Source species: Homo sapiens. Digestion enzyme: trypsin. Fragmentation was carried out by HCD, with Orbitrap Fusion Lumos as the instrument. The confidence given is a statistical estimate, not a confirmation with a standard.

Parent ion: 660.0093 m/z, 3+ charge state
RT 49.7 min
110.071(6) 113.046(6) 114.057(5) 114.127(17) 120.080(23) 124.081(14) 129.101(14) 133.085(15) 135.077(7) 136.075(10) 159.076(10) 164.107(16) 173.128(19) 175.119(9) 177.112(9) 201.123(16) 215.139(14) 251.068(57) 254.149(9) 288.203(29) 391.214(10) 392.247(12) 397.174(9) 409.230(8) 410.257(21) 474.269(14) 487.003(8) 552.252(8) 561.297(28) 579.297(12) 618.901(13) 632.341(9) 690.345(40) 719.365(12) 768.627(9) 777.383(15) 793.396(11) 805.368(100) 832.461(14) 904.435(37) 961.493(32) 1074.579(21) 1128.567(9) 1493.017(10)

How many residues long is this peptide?
It has 18 residues.

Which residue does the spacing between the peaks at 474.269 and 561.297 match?
gap=87.028; residue=serine (S); residue mass=87.032

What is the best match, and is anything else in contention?
GEGKLFSLELVDESGEIR, 99%

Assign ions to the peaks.
120.080: immonium F
159.076: a2
173.128: int. SL-CO
175.119: y1
201.123: int. SL
288.203: y2
474.269: y4
561.297: y5
632.341: b6
690.345: y6
719.365: b7
805.368: y7
832.461: b8
904.435: y8
961.493: b9
1074.579: b10
1128.567: y10-H2O

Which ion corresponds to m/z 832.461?
mz=832.461; ion=b8; description=the first 8 residues (GEGKLFSL), charge 1+

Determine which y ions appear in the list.
y1, y2, y4, y5, y6, y7 and y8.